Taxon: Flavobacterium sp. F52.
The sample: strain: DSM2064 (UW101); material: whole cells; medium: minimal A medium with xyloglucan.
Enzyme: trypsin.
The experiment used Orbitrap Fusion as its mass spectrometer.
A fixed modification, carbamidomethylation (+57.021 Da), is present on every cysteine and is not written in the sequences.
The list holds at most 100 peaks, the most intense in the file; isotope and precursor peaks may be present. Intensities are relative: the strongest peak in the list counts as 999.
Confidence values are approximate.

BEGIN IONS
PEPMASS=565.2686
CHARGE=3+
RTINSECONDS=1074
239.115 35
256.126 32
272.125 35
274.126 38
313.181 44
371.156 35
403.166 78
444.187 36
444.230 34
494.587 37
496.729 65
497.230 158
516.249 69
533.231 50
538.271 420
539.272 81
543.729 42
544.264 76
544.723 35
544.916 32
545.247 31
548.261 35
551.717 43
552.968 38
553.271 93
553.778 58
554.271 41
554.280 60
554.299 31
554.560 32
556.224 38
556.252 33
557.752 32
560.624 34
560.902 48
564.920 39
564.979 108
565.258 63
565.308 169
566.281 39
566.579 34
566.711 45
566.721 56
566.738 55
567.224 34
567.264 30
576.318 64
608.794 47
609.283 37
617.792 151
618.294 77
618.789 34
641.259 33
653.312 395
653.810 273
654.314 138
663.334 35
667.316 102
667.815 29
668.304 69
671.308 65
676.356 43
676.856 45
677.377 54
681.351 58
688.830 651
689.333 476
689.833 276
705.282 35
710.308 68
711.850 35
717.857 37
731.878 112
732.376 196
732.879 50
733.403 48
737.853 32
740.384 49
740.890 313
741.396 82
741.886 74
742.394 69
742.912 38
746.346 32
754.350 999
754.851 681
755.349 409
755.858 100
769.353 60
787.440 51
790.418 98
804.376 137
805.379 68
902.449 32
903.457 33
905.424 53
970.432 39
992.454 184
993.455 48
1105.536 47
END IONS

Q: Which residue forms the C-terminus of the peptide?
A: Residue: arginine (R).

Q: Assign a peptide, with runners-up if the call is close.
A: SVMAAEISTHEPEHR (prob. 0.99)

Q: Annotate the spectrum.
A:
239.115  int. TH
272.125  int. AAE
403.166  int. MAAE
496.729  y8 2+
538.271  y4
539.272  y4 isotope
544.264  y9-H2O 2+
553.271  y9 2+
553.778  y9 2+ isotope
554.280  y9 2+ 2nd isotope
608.794  y10-H2O 2+
609.283  y10-NH3 2+
617.792  y10 2+
618.294  y10 2+ isotope
653.312  y11 2+
653.810  y11 2+ isotope
654.314  y11 2+ 2nd isotope
667.316  y5
688.830  y12 2+
689.333  y12 2+ isotope
689.833  y12 2+ 2nd isotope
754.350  y13 2+
754.851  y13 2+ isotope
755.349  y13 2+ 2nd isotope
804.376  y6
805.379  y6 isotope
905.424  y7
992.454  y8
993.455  y8 isotope
1105.536  y9